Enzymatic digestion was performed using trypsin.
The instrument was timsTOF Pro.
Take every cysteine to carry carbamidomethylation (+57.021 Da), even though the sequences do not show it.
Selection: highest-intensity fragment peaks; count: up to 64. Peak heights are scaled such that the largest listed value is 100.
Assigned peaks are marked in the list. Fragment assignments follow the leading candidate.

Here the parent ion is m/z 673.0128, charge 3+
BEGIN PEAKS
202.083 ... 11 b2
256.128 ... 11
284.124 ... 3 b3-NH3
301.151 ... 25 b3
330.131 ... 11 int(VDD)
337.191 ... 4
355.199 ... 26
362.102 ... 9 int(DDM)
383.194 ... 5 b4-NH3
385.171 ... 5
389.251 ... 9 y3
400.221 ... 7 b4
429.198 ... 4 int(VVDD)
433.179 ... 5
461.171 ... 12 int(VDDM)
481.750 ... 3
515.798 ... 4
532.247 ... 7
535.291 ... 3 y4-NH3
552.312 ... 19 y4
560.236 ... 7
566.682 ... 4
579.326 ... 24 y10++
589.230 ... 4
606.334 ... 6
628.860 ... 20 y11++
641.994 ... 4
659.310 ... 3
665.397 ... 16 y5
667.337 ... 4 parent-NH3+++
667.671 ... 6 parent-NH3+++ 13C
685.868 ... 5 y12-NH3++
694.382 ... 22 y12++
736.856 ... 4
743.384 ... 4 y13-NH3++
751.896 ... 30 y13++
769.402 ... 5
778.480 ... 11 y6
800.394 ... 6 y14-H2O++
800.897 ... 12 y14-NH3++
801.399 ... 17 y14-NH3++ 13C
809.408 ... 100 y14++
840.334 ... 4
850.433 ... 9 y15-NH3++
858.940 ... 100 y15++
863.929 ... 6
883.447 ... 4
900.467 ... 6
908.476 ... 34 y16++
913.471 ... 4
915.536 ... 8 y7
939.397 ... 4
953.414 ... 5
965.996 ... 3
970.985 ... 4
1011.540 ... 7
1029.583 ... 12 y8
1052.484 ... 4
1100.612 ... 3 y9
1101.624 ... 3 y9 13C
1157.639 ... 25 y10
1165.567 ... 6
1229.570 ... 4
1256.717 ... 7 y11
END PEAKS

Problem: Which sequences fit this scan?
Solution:
#1 SNVVDDMVGANHLLYNKK, confident

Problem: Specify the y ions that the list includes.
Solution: y3, y4, y5, y6, y7, y8, y9, y10, y11, y12, y13, y14, y15 and y16.

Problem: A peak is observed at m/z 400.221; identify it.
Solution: The signal at m/z 400.221 corresponds to b4, namely the first 4 residues (SNVV), charge 1+.